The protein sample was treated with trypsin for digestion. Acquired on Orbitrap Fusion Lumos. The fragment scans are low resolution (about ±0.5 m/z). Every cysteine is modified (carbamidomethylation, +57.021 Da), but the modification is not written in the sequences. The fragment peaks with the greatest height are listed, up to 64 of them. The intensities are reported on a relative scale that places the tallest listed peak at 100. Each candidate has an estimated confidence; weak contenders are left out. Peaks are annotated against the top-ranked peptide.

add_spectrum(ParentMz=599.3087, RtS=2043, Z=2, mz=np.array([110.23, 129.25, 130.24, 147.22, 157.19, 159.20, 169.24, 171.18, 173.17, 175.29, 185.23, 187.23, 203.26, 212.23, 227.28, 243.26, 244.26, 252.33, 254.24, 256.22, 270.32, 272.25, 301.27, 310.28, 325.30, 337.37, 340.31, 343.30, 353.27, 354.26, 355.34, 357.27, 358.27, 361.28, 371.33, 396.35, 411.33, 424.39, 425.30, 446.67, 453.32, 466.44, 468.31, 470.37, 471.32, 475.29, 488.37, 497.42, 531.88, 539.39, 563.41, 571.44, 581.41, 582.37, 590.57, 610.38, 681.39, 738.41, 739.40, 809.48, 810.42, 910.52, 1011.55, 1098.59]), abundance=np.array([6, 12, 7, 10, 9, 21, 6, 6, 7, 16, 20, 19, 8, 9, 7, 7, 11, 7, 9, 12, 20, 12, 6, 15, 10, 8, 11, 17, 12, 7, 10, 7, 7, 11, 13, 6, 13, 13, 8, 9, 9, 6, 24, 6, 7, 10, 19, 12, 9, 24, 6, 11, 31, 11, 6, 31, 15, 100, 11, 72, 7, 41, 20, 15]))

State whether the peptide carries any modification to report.
The answer is no.

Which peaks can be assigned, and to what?
m/z 147.22: y(1)
m/z 310.28: y(2)
m/z 411.33: y(3)
m/z 468.31: y(4)
m/z 539.39: y(5)
m/z 610.38: y(6)
m/z 681.39: y(7)
m/z 738.41: y(8)
m/z 809.48: y(9)
m/z 910.52: y(10)
m/z 1011.55: y(11)
m/z 1098.59: y(12)
m/z 187.23: b(2)
m/z 129.25: y(1)-H2O
m/z 396.35: y(9)-H2O²⁺
m/z 169.24: b(2)-H2O
m/z 371.33: b(4)-H2O
m/z 159.20: a(2)
m/z 361.28: a(4)
m/z 590.57: precursor-H2O²⁺
m/z 739.40: y(8) 13C
m/z 810.42: y(9) 13C

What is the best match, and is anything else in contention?
  VSTTAGAAAGTYK 99%

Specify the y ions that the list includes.
y1, y2, y3, y4, y5, y6, y7, y8, y9, y10, y11 and y12.

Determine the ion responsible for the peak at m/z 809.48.
For m/z 809.48, the assignment is y(9): the last 9 residues (AGAAAGTYK), charge 1+.

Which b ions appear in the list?
b2.